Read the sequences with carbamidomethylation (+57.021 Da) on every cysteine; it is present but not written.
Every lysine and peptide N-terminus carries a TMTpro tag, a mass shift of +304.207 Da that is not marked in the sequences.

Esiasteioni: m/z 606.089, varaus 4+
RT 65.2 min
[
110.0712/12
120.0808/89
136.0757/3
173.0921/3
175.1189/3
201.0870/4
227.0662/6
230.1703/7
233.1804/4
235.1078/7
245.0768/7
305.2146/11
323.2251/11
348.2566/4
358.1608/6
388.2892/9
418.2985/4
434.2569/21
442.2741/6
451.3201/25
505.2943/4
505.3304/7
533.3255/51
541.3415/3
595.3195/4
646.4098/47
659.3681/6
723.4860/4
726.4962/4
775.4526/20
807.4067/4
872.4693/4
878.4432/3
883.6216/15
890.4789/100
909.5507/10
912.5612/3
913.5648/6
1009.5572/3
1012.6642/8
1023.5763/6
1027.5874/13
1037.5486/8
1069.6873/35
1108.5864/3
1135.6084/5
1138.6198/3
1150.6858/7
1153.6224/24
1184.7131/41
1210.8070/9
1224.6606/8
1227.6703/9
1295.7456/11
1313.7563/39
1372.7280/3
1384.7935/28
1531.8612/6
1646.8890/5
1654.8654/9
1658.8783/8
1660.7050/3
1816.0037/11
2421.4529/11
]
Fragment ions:
- y(1), 451.3201
- y(2), 883.6216
- y(3), 1012.6642
- y(4), 1069.6873
- y(5), 1184.7131
- y(6), 1313.7563
- y(7), 1384.7935
- y(8), 1531.8612
- y(9), 1646.8890
- b(1), 434.2569
- b(2), 533.3255
- b(3), 646.4098
- b(4), 775.4526
- b(5), 890.4789
- b(6), 1037.5486
- b(7), 1108.5864
- y(6)-H2O, 1295.7456
- b(5)-H2O, 872.4693
- a(2), 505.3304
- a(6), 1009.5572
- int(AE-CO), 173.0921
- int(AE), 201.0870
- int(ED-H2O), 227.0662
- int(ED), 245.0768
- int(LED), 358.1608
- Imm-F, 120.0808
- whole tag, 305.2146
Sequences that fit:
- EVLEDFAEDGEKK [secure, 99%]
Elemental formula: C89[13C]21H176N18[15N]6O35 | Theoretical neutral mass: 2420.3257 Da | Explained intensity: 71% | Bond coverage: 12 of 12 | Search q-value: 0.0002 | Measured neutral mass: 2420.327 Da | Residues whose order the peaks leave open: none

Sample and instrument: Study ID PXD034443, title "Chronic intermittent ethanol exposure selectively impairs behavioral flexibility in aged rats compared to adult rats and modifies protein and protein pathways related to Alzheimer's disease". Material from Rattus norvegicus was analysed. Sample details: material: hippocampus; time: aged (70 weeks old at start); tmt mix: ethanol gavage and water gavage rats; fraction: 16. The sample was digested using trypsin. Analysis was carried out on Q Exactive HF.